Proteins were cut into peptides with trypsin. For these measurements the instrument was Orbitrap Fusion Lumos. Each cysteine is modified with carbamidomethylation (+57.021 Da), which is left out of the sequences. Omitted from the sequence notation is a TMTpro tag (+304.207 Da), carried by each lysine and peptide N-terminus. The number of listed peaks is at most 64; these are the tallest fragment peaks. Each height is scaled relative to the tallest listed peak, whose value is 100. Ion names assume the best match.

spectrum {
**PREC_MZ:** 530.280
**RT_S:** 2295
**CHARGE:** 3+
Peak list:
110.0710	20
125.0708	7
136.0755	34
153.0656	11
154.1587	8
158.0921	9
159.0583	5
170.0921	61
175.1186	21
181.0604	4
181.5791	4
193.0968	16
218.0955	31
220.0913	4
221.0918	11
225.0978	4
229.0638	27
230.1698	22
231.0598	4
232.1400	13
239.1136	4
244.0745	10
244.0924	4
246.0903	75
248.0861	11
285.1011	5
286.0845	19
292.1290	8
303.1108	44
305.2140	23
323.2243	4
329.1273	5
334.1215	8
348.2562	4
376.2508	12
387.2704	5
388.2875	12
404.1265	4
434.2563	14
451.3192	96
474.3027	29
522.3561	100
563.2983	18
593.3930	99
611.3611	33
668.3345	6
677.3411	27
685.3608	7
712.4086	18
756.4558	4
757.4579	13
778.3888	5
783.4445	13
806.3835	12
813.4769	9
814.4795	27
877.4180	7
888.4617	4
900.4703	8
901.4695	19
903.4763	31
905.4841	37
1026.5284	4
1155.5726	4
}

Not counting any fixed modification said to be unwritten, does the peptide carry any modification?
None to report.

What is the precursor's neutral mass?
Applying (m/z − 1.00728) × 3 yields 1587.818 Da.

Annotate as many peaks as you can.
175.1186 (y1) | 387.2704 (y3) | 474.3027 (y4) | 611.3611 (y5) | 712.4086 (y6) | 783.4445 (y7) | 1026.5284 (y9) | 1155.5726 (y10) | 434.2563 (b1) | 563.2983 (b2) | 677.3411 (b3) | 806.3835 (b4) | 877.4180 (b5) | 158.0921 (y1-17) | 778.3888 (a4) | 110.0710 (imm(H)) | 305.2140 (cleaved tag)

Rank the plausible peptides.
EENEATHSVLR (99%)

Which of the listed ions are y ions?
y1, y3, y4, y5, y6, y7, y9 and y10.

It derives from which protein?
Thyroid hormone receptor interactor 11 (Trip11, B2RY51), residues 55 to 65.

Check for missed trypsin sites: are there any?
No missed sites.